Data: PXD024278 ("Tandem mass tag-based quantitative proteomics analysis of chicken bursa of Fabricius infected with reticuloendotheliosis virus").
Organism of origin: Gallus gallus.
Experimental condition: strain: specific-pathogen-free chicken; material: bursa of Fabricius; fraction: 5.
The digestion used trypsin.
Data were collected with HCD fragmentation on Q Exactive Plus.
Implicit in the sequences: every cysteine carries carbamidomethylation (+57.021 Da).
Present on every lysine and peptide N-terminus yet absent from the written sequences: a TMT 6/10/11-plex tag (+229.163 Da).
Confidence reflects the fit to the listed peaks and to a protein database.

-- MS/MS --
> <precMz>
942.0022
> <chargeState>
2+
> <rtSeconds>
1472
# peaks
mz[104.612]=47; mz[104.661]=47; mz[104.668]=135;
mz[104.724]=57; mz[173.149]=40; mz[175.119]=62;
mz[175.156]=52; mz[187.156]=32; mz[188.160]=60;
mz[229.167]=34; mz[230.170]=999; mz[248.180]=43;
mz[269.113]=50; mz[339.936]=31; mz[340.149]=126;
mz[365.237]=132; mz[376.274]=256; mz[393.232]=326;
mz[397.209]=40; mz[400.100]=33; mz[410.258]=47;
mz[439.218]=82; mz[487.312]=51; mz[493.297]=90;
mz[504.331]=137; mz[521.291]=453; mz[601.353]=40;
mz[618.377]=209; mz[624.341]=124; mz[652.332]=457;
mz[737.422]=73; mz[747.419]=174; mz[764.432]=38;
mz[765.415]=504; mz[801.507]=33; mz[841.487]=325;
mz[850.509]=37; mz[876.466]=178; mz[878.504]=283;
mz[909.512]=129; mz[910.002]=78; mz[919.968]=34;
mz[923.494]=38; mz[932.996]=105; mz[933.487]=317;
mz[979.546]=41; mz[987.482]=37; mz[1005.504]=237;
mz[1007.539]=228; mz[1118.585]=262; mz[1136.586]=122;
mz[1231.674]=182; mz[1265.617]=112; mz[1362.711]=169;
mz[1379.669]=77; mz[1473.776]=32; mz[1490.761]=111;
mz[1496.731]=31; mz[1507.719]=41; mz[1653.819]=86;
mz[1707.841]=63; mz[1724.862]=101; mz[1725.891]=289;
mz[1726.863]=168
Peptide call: YQMLIEEENQK
Match probability: 0.99
Next best: none
Intensity explained: 73%
Order taken from the database: none
Annotated peaks:
- cleaved tag, 230.170
- a1, 365.237
- y1, 376.274
- b1, 393.232
- y2-NH3, 487.312
- a2, 493.297
- y2, 504.331
- b2, 521.291
- y3-NH3, 601.353
- y3, 618.377
- a3, 624.341
- b3, 652.332
- a4, 737.422
- y4, 747.419
- b4, 765.415
- a5, 850.509
- y5, 876.466
- b5, 878.504
- parent-H2O(2+), 932.996
- parent-NH3(2+), 933.487
- a6, 979.546
- y6-H2O, 987.482
- y6, 1005.504
- b6, 1007.539
- y7, 1118.585
- b7, 1136.586
- y8, 1231.674
- b8, 1265.617
- y9, 1362.711
- b9, 1379.669
- y10, 1490.761
- b10, 1507.719